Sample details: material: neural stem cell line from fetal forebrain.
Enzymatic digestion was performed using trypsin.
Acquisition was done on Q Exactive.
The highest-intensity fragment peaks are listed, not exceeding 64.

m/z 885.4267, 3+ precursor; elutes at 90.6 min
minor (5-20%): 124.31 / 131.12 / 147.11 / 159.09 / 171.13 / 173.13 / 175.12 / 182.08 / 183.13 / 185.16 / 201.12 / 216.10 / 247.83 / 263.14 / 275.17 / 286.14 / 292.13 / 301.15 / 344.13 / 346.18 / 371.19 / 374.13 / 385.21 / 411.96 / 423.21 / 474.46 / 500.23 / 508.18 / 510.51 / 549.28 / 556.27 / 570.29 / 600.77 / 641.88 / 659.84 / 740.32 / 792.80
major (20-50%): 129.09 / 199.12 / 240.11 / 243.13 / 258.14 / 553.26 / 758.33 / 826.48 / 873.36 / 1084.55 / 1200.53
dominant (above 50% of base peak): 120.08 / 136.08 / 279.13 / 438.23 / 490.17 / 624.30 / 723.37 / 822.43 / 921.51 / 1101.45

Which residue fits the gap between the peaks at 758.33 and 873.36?
Observed difference: 115.03. Matching residue: aspartate (D). Residue mass: 115.03.

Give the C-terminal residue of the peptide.
It is lysine (K).

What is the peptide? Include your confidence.
SGNDPTSVDPMVLEQYVVVADYQK
Posterior probability: 0.99
Also possible: -

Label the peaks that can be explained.
y_7 at 822.43, y_5 at 624.30, imm. Y at 136.08, y_6 at 723.37, y_8 at 921.51, b_11 at 1101.45, y_3 at 438.23, y_4 at 553.26, b_12 at 1200.53, b_8 at 758.33, y_2-NH3 at 258.14, y_9 at 1084.55, int. LE at 243.13, b_9 at 873.36, b_8-H2O at 740.32, int. QY at 292.13, int. PTS at 286.14, y_1 at 147.11, int. LEQ at 371.19, b_4 at 374.13, int. PTSVD at 500.23, int. DPM at 344.13, int. PMVLE at 570.29, int. PTSV at 385.21, y_2 at 275.17, int. YV at 263.14

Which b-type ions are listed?
b4, b8, b9, b11 and b12.

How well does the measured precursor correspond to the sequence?
The calculated m/z comes out at 885.4267, for an error of 0.0 ppm.

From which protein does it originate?
SH3 and PX domain-containing protein 2B (Sh3pxd2b, A2AAY5), residues 142 to 165.

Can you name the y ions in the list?
y1, y2, y3, y4, y5, y6, y7, y8 and y9.